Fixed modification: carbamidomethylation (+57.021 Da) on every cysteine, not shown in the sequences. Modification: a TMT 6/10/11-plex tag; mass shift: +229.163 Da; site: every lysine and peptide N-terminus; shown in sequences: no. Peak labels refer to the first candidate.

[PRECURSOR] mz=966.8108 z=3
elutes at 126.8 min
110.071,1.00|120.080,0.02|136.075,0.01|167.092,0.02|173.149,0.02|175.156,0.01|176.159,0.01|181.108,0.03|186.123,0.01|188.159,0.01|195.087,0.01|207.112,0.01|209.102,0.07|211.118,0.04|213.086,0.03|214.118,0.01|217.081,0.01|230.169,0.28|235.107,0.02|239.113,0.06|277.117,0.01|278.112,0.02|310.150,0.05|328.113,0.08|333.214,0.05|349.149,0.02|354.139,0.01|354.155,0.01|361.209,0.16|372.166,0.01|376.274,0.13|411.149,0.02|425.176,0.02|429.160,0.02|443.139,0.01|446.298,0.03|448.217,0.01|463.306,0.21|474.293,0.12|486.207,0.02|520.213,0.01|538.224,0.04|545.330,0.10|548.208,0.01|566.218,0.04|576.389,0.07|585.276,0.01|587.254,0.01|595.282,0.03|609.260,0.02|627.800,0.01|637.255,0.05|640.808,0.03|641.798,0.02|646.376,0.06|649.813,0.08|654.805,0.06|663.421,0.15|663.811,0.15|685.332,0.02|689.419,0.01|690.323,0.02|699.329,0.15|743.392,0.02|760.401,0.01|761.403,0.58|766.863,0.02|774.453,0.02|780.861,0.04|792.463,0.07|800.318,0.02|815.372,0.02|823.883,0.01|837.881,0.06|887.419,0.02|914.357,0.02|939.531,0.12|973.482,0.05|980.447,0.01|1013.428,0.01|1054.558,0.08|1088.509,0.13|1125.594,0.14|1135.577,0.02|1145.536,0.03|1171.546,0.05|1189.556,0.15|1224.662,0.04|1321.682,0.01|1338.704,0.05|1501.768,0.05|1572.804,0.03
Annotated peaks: y1 +K (376.274); y2 +S (463.306); y3 +L (576.389); y4 +S (663.421); y5 +E (792.463); y6 +F (939.531); y7 +D (1054.558); y8 +A (1125.594); y9 +V (1224.662); y10 +N (1338.704); y11 +Y (1501.768); y12 +A (1572.804); b1 +M (361.209); b2 +I (474.293); b3 +A (545.330); b4 +T (646.376); b5 +D (761.403); b7 +PD (973.482); b8 +D (1088.509); b9 +T (1189.556); b10²⁺ +H (663.811); b11²⁺ +A (699.329); b12²⁺ +Y (780.861); b13²⁺ +N (837.881); b14²⁺ +V (887.419); b16²⁺ +AD (980.447); y5-H2O (774.453); y10-NH3 (1321.682); b5-H2O (743.392); b9-H2O (1171.546); b10-H2O²⁺ (654.805); b11-H2O²⁺ (690.323); a1 (333.214); a2 (446.298); HA-CO internal (181.108); NV-CO internal (186.123); AY-CO internal (207.112); HA internal (209.102); TH-CO internal (211.118); DP internal (213.086); NV internal (214.118); TD internal (217.081); AY internal (235.107); TH internal (239.113); FE internal (277.117); YN internal (278.112); THA internal (310.150); DPD internal (328.113); AYN internal (349.149); DTH internal (354.139); HAY internal (372.166); DTHA internal (425.176); TDPD internal (429.160); DPDD internal (443.139); AYNV internal (448.217); HAYN internal (486.207); PDDTH internal (566.218); PDDTHA internal (637.255); imm. H (110.071); imm. F (120.080); imm. Y (136.075); cleaved tag (230.169)
Plausible peptides:
* MIATDPDDTHAYNVADFESLSK, 99%
Molecular formula: C121[13C]8H198N28[15N]2O43S
Backbone bonds with an ion: 20 of 21
Species: Mus musculus
Neutral mass: 2897.411 Da

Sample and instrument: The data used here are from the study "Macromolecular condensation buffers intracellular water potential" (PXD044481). Biological source: Mus musculus. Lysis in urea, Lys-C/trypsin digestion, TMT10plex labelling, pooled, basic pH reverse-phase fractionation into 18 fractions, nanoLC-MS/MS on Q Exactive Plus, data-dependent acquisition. Sample conditions: material: primary lung fibroblasts; tmt channels: control, hypoosmotic, hyperosmotic, low temperature, high temperature (duplicates) mixed in one run. The protease used was trypsin. The spectra were recorded with HCD fragmentation.